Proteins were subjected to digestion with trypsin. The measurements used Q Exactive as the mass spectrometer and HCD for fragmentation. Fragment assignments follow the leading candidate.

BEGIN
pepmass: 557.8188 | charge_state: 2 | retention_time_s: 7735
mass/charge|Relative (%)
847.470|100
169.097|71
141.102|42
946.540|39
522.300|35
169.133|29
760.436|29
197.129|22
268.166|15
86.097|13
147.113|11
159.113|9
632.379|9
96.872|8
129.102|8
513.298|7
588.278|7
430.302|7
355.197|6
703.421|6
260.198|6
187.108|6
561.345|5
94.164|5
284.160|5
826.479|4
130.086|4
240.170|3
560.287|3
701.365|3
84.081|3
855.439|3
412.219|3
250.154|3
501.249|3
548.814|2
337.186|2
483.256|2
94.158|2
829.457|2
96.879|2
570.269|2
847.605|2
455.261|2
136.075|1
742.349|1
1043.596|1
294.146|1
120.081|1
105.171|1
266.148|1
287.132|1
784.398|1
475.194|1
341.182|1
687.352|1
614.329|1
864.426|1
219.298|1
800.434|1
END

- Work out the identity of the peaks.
  147.113 (y1+ +K); 260.198 (y2+ +I); 430.302 (y4+ +GL); 561.345 (y5+ +M); 632.379 (y6+ +A); 703.421 (y7+ +A); 760.436 (y8+ +G); 847.470 (y9+ +S); 946.540 (y10+ +V); 1043.596 (y11+ +P); 522.300 (y11++); 169.097 (b2+ +AP); 268.166 (b3+ +V); 355.197 (b4+ +S); 412.219 (b5+ +G); 483.256 (b6+ +A); 742.349 (b9+ +AMG); 855.439 (b10+ +L); 129.102 (y1-H2O+); 130.086 (y1-NH3+); 829.457 (y9-H2O+); 513.298 (y11-H2O++); 250.154 (b3-H2O+); 337.186 (b4-H2O+); 141.102 (a2+); 240.170 (a3+); 455.261 (a6+); 548.814 (p-H2O++); 159.113 (internal VS-CO); 169.133 (internal PV-CO); 187.108 (internal VS); 197.129 (internal PV); 266.148 (internal PVS-H2O); 284.160 (internal PVS); 341.182 (internal PVSG); 84.081 (imm. K-NH3); 86.097 (imm. L/I)

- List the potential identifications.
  {"APVSGAAMGLIK": "99%"}

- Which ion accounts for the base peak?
  m/z 847.470: y9+, the last 9 residues (SGAAMGLIK), charge 1+.